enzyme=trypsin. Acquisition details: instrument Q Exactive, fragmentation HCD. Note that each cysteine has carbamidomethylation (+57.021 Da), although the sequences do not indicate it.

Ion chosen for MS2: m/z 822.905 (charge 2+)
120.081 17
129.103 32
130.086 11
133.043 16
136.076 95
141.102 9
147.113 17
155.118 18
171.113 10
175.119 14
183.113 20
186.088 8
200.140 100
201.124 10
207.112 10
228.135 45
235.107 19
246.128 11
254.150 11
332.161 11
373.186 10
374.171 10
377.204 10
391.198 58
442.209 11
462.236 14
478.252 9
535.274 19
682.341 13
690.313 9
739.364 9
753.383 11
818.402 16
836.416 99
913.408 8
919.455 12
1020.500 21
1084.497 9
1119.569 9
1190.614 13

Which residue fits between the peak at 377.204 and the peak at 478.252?
The spacing of 101.048 matches threonine (T), whose residue mass is 101.048.

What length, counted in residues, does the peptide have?
A total of 15 residues.

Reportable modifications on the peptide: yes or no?
Yes, modified as follows: oxidation on M7.

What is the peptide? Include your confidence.
NLYAVTM(+15.99)PGFGTTEK, very strong

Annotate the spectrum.
120.081 is imm. F; 129.103 is y1-H2O; 130.086 is y1-NH3; 136.076 is imm. Y; 147.113 is y1; 171.113 is internal AV; 183.113 is internal VT-H2O; 200.140 is a2; 201.124 is internal VT; 207.112 is internal YA-CO; 228.135 is b2; 235.107 is internal YA; 373.186 is b3-H2O; 374.171 is b3-NH3; 377.204 is y3; 391.198 is b3; 462.236 is b4; 478.252 is y4; 535.274 is y5; 682.341 is y6; 739.364 is y7; 818.402 is y8-H2O; 836.416 is y8; 919.455 is y9-CH4SO; 1020.500 is y10-CH4SO; 1084.497 is y10; 1119.569 is y11-CH4SO; 1190.614 is y12-CH4SO

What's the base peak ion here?
It is a2 at m/z 200.140: the first 2 residues (NL), charge 1+, minus CO.

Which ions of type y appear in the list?
y1, y3, y4, y5, y6, y7, y8 and y10.

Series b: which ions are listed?
b2, b3 and b4.